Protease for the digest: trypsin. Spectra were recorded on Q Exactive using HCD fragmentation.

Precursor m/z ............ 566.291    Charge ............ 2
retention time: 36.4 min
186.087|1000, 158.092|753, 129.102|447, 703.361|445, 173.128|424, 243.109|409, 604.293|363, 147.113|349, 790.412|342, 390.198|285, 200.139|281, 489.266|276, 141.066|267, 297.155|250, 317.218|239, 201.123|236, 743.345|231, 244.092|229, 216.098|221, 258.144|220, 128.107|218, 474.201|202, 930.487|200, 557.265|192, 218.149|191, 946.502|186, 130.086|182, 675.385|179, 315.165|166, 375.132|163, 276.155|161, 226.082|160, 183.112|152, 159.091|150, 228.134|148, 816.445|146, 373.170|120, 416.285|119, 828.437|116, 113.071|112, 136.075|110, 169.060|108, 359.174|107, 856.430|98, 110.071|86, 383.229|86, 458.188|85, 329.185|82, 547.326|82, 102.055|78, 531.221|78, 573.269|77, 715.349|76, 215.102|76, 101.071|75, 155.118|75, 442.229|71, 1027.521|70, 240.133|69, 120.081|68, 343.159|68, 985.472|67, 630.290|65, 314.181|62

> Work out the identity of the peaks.
| m/z | ion |
|---|---|
| 147.113 | y1 +K |
| 218.149 | y2 +A |
| 317.218 | y3 +V |
| 416.285 | y4 +V |
| 547.326 | y5 +M |
| 675.385 | y7 +GA |
| 790.412 | y8 +D |
| 946.502 | y10 +GV |
| 186.087 | b2 +NA |
| 243.109 | b3 +G |
| 985.472 | b11 |
| 129.102 | y1-H2O |
| 130.086 | y1-NH3 |
| 200.139 | y2-H2O |
| 201.123 | y2-NH3 |
| 169.060 | b2-NH3 |
| 226.082 | b3-NH3 |
| 158.092 | a2 |
| 228.134 | int. AGV |
| 244.092 | int. DGA |
| 343.159 | int. AGVD |
| 359.174 | int. GAMV |
| 375.132 | int. DGAM |

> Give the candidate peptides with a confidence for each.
{"NAGVDGAMVVAK": "high, 90%"}

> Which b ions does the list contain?
b2, b3 and b11.

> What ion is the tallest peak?
Identity of m/z 186.087: b2 - the first 2 residues (NA), charge 1+.

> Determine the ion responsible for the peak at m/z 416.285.
The ion y4 accounts for m/z 416.285: the last 4 residues (VVAK), charge 1+.

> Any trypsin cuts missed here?
None.